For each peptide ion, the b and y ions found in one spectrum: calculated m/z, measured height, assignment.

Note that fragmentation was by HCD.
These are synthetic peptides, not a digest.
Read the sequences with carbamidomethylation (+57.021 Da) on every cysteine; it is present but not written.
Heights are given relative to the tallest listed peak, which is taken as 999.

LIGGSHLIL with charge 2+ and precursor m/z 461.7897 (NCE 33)
809.488(110) [y_8]
791.477(30) [b_8]
696.404(519) [y_7]
678.393(230) [b_7]
639.382(30) [y_6]
565.309(999) [b_6]
495.329(60) [y_4]
339.700(20) [b_7^2]
284.197(20) [b_3]
283.158(20) [b_6^2]
245.186(20) [y_2]
227.175(210) [b_2]
132.102(50) [y_1]

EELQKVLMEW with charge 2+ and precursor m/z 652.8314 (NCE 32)
1046.570(109) [y_8]
971.523(87) [b_8]
933.486(130) [y_7]
840.483(358) [b_7]
805.428(271) [y_6]
727.398(250) [b_6]
500.235(109) [b_4]
465.180(109) [y_3]
372.177(87) [b_3]
334.140(163) [y_2]
259.092(489) [b_2]
205.097(999) [y_1]

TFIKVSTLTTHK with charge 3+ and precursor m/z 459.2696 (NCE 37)
1014.594(110) [y_9]
886.499(619) [y_8]
787.431(609) [y_7]
777.451(40) [b_7]
700.399(180) [y_6]
676.403(80) [b_6]
637.877(20) [y_11^2]
599.351(340) [y_5]
589.371(140) [b_5]
564.343(30) [y_10^2]
507.801(200) [y_9^2]
490.302(60) [b_4]
486.267(929) [y_4]
443.753(40) [y_8^2]
385.219(490) [y_3]
362.207(120) [b_3]
350.703(10) [y_6^2]
300.179(30) [y_5^2]
284.172(999) [y_2]
249.123(659) [b_2]
243.637(40) [y_4^2]
193.113(30) [y_3^2]
147.113(240) [y_1]

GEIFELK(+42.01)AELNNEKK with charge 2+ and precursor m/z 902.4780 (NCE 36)
1504.801(210) [y_12]
1357.732(280) [y_11]
1228.690(480) [y_10]
1115.605(799) [y_9]
945.500(999) [y_8]
874.463(380) [y_7]
745.420(500) [y_6]
689.350(60) [b_6]
632.336(490) [y_5]
614.848(50) [y_10^2]
576.266(170) [b_5]
518.293(320) [y_4]
447.224(170) [b_4]
404.250(80) [y_3]
300.155(769) [b_3]
275.208(280) [y_2]
187.071(779) [b_2]
147.113(170) [y_1]

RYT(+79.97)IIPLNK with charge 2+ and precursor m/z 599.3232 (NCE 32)
1051.534(130) [b_8]
937.491(290) [b_7]
727.354(999) [b_5]
697.461(80) [y_6]
614.270(110) [b_4]
584.377(80) [y_5]
501.186(80) [b_3]
471.293(939) [y_4]
374.240(70) [y_3]
364.181(30) [b_5^2]
320.172(120) [b_2]
261.156(689) [y_2]
147.113(350) [y_1]

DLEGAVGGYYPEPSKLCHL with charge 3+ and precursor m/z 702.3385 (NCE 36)
1243.614(120) [y_10]
1080.551(999) [y_9]
983.498(90) [y_8]
874.427(70) [y_16^2]
854.455(869) [y_7]
810.398(110) [y_14^2]
760.864(260) [y_13^2]
757.403(70) [y_6]
732.353(50) [y_12^2]
703.842(20) [y_11^2]
670.370(100) [y_5]
622.311(270) [y_10^2]
585.288(40) [b_6]
542.276(150) [y_4]
540.779(440) [y_9^2]
492.253(30) [y_8^2]
486.219(270) [b_5]
429.191(260) [y_3]
427.731(190) [y_7^2]
415.182(210) [b_4]
358.161(190) [b_3]
269.161(380) [y_2]
229.118(849) [b_2]
132.102(40) [y_1]

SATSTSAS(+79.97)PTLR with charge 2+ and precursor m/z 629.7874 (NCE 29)
1100.498(270) [y_10]
999.451(769) [y_9]
912.419(739) [y_8]
811.371(999) [y_7]
724.339(400) [y_6]
653.302(320) [y_5]
550.753(140) [y_10^2]
500.229(110) [y_9^2]
486.303(989) [y_4]
456.713(140) [y_8^2]
448.204(160) [b_5]
406.189(120) [y_7^2]
347.156(110) [b_4]
288.203(90) [y_2]
260.124(430) [b_3]
175.119(300) [y_1]
159.076(599) [b_2]

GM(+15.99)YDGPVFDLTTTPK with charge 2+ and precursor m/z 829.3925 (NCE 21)
1453.721(430) [y_13]
1414.620(130) [b_13]
1313.572(60) [b_12]
1290.658(500) [y_12]
1212.524(40) [b_11]
1175.631(779) [y_11]
1118.609(619) [y_10]
1111.476(80) [b_10]
1021.556(40) [y_9]
998.392(50) [b_9]
922.488(679) [y_8]
883.365(150) [b_8]
800.882(90) [y_14^2]
775.420(380) [y_7]
736.297(350) [b_7]
727.364(999) [y_13^2]
660.393(120) [y_6]
637.229(30) [b_6]
588.319(90) [y_11^2]
559.808(60) [y_10^2]
547.309(220) [y_5]
540.176(380) [b_5]
483.154(569) [b_4]
446.261(130) [y_4]
368.127(340) [b_3]
345.213(240) [y_3]
244.166(539) [y_2]
205.064(879) [b_2]
147.113(10) [y_1]